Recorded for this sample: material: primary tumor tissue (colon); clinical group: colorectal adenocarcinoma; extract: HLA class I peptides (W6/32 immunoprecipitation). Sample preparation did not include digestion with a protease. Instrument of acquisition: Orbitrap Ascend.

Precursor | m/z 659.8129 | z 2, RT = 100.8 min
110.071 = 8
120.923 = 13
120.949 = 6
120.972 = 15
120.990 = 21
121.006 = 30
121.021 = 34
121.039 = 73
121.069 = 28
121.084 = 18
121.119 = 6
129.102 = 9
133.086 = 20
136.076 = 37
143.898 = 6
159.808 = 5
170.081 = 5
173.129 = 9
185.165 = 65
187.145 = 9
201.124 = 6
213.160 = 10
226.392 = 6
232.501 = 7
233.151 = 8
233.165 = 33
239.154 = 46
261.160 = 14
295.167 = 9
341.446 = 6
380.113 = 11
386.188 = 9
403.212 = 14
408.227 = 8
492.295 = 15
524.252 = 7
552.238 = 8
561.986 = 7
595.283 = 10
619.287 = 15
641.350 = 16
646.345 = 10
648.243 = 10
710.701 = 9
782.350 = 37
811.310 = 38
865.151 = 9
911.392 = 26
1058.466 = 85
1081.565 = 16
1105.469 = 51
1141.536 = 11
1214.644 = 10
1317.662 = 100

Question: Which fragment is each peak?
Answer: {"y3 +PRM": 403.212, "y5 +DT": 619.287, "y6 +Y": 782.350, "y7 +E": 911.392, "y8 +F": 1058.466, "b2 +FL": 261.160, "b3 +F": 408.227, "y3-NH3": 386.188, "a2": 233.165, "imm Y": 136.076}

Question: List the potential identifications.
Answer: FLFEYDTPRM, probability 0.99

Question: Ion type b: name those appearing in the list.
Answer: b2 and b3.

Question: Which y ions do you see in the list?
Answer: y3, y5, y6, y7 and y8.

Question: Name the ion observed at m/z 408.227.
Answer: m/z 408.227 represents b3, namely the first 3 residues (FLF), charge 1+.

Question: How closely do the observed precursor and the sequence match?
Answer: The error is +3.7 ppm, given a calculated m/z of 659.8105.